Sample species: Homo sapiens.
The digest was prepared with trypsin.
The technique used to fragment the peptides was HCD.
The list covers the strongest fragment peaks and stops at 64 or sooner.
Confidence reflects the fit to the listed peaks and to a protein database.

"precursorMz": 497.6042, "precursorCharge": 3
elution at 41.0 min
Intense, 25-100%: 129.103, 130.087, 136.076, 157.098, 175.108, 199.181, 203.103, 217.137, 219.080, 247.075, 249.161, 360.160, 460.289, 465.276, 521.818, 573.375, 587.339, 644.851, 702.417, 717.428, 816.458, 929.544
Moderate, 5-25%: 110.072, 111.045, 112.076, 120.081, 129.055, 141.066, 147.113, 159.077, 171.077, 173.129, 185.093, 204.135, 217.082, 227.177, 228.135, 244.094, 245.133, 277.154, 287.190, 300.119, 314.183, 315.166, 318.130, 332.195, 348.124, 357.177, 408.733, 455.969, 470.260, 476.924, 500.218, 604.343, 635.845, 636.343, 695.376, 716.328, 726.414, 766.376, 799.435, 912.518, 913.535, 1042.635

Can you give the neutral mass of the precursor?
In daltons, 1489.791, from (m/z − 1.00728) × 3.

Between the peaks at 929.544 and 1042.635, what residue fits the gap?
Here the gap is 113.091, a match for leucine or isoleucine (L/I) with its residue mass of 113.084.

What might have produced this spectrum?
TTDMILNEIKQGK
P(correct): 99%

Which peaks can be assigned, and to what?
y1-NH3 (130.087), y7 (816.458), a2 (175.108), y8 (929.544), internal-DM (247.075), y11^2+ (644.851), internal-DM-CO (219.080), y8^2+ (465.276), b2 (203.103), y4 (460.289), y1-H2O (129.103), internal-DMI (360.160), y9^2+ (521.818), y10^2+ (587.339), y5 (573.375), y6 (702.417), internal-MI-CO (217.137), internal-IL-CO (199.181), y3 (332.195), y7-NH3 (799.435), b3 (318.130), y8-NH3 (912.518), y2 (204.135), b2-H2O (185.093), y9 (1042.635), y7^2+ (408.733), internal-LNE (357.177), y12^2+ (695.376), internal-TDM (348.124), y3-NH3 (315.166), internal-TD (217.082), b3-H2O (300.119), internal-MI (245.133), y3-H2O (314.183), y1 (147.113), internal-ILNE (470.260), y11-NH3^2+ (636.343), internal-LN (228.135), internal-NE (244.094), internal-IL (227.177), y5^2+ (287.190), y11-H2O^2+ (635.845)

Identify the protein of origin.
Cobalamin binding intrinsic factor (CBLIF, P27352), residues 249 to 261.